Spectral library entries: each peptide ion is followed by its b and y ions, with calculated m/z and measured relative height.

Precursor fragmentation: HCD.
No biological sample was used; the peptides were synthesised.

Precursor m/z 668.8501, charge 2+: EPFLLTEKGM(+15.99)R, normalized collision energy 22
175.119 6 y_1
374.171 5 b_3
379.176 30 y_3
482.268 16 y_8^2
487.255 16 b_4
507.271 32 y_4
555.802 43 y_9^2
600.339 22 b_5
604.329 100 y_10^2
636.313 24 y_5
701.387 5 b_6
737.361 80 y_6
830.429 13 b_7
850.445 60 y_7
958.524 5 b_8
963.529 24 y_8
1110.598 6 y_9

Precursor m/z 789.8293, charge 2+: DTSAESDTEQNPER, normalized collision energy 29
175.119 14 y_1
217.082 23 b_2
304.114 16 b_3
304.162 4 y_2
375.151 20 b_4
401.214 75 y_3
504.194 27 b_5
515.257 43 y_4
591.226 7 b_6
602.757 3 y_10^2
638.276 3 y_11^2
643.316 27 y_5
681.792 5 y_12^2
706.253 4 b_7
772.358 26 y_6
807.300 5 b_8
873.406 38 y_7
936.343 4 b_9
988.433 33 y_8
1064.401 5 b_10
1075.465 100 y_9
1178.444 5 b_11
1204.508 46 y_10
1275.545 20 y_11
1362.577 10 y_12

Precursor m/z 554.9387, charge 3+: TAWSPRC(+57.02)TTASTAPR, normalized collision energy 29
173.092 15 b_2
175.119 3 y_1
272.172 2 y_2
343.209 2 y_3
359.171 3 b_3
444.257 6 y_4
446.203 1 b_4
480.721 1 b_8^2
531.289 11 y_5
543.256 2 b_5
560.780 1 y_10^2
602.326 7 y_6
609.306 31 y_11^2
652.822 51 y_12^2
696.322 2 b_13^2
703.373 3 y_7
745.862 100 y_13^2
781.381 11 y_14^2
960.436 1 b_8
1061.483 1 b_9
1219.552 1 b_11

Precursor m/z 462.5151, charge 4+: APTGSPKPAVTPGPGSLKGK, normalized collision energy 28
147.113 6 y_1
169.097 24 b_2
197.127 2 y_6^3
204.134 5 y_2
266.676 3 y_5^2
270.145 3 b_3
280.836 6 y_9^3
314.519 3 y_10^3
327.166 2 b_4
332.229 4 y_3
343.713 44 y_7^2
368.703 2 b_8^2
372.224 3 y_8^2
403.571 22 y_13^3
414.198 7 b_5
420.751 100 y_9^2
445.313 2 y_4
453.756 15 b_10^2
471.274 21 y_10^2
504.280 11 b_11^2
526.638 7 y_17^3
532.345 5 y_5
560.321 17 y_18^3
581.317 7 b_13^2
589.367 19 y_6
592.672 9 y_19^3
604.854 19 y_13^2
639.346 5 b_7
686.420 22 y_7
717.427 3 y_15^2
743.441 15 y_8
840.494 28 y_9
906.504 2 b_10

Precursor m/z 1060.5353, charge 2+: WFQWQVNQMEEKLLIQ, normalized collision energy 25
147.076 19 y_1
260.160 41 y_2
334.155 36 b_2
373.245 10 y_3
462.214 100 b_3
614.424 16 y_5
648.293 24 b_4
743.466 11 y_6
776.352 22 b_5
872.509 15 y_7
874.417 69 b_13^2
875.420 49 b_6
893.961 8 y_14^2
930.959 38 b_14^2
987.501 29 b_15^2
989.463 11 b_7
1003.549 19 y_8
1117.521 21 b_8
1245.651 45 y_10
1248.562 10 b_9
1344.719 26 y_11
1377.604 12 b_10
1472.778 18 y_12
1506.647 28 b_11
1658.857 31 y_13
1747.826 10 b_13
1786.916 10 y_14
1860.910 9 b_14